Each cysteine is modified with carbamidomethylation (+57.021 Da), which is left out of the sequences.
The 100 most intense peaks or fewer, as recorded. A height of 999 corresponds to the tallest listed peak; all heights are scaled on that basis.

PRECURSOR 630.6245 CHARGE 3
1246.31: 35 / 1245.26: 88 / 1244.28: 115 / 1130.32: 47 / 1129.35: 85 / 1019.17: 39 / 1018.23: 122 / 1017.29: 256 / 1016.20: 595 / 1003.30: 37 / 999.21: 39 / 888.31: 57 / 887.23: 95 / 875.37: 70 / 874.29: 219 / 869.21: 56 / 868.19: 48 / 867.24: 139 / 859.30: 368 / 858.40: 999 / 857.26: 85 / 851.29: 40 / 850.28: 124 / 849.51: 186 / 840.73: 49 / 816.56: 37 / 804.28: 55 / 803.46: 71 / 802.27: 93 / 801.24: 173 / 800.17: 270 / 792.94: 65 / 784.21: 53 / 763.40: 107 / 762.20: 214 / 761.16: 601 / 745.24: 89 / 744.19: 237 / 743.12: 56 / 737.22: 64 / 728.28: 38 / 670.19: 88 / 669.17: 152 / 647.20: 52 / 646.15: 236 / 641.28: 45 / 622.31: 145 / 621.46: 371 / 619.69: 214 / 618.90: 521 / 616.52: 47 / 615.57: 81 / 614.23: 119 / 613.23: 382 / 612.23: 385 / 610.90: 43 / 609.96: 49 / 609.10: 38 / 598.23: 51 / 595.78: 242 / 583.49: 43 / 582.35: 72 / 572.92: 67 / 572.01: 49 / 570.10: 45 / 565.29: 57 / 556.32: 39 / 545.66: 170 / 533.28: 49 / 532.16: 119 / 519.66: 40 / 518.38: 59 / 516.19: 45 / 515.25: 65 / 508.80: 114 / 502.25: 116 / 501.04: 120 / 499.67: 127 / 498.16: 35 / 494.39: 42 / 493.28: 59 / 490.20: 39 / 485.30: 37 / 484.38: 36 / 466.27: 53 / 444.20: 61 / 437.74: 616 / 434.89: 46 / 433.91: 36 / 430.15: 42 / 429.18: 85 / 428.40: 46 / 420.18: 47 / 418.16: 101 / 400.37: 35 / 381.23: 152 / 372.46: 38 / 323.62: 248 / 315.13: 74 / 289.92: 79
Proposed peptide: MREHVM[+15.9949]SEIDNNKDR
Match probability: 0.55
Competing matches: M[+15.9949]REHVMSEIDNNKDR (prob. 0.45)
The peaks do not settle the modification site.
Protein match: Nucleobindin-2 (Nucb2, P81117) | Protein positions: 297-311 | Measured neutral mass: 1888.852 Da
Interpreted peaks for the leading candidate: b(14)(2+) = 858.40, y(7)(2+) = 437.74, y(6) = 761.16, b(8) = 1016.20, y(10)(2+) = 618.90, b(6) = 800.17, b(8) isotope = 1017.29, y(5)(2+) = 323.62, y(6)-17 = 744.19, y(5) = 646.15, y(7) = 874.29, y(6) isotope = 762.20, b(6) isotope = 801.24, y(9)(2+) = 545.66, y(11)(2+) = 669.17, y(6)(2+) = 381.23, b(8)-18(2+) = 499.67, y(4) = 532.16, b(10) = 1244.28, b(8)(2+) = 508.80, y(3) = 418.16, b(7) = 887.23, y(6)-17 isotope = 745.24, b(10) isotope = 1245.26, y(7)-17 = 857.26, b(9) = 1129.35, y(2) = 289.92, y(7) isotope = 875.37, b(7)(2+) = 444.20, b(7) isotope = 888.31, b(9)(2+) = 565.29, b(7)-18 = 869.21, y(5) isotope = 647.20, y(4) isotope = 533.28, b(9) isotope = 1130.32, y(8) = 1003.30

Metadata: The material is from Mus musculus. Recorded for this sample: strain: CD-1; material: seminal vesicle; health: orchidectomized; treatment: vehicle (corn oil); time: 5 days daily injection, 24 h after last dose. Cleaved with trypsin. The experiment used LTQ Orbitrap Velos as its mass spectrometer. Expect fragment mass errors of up to 0.5 m/z.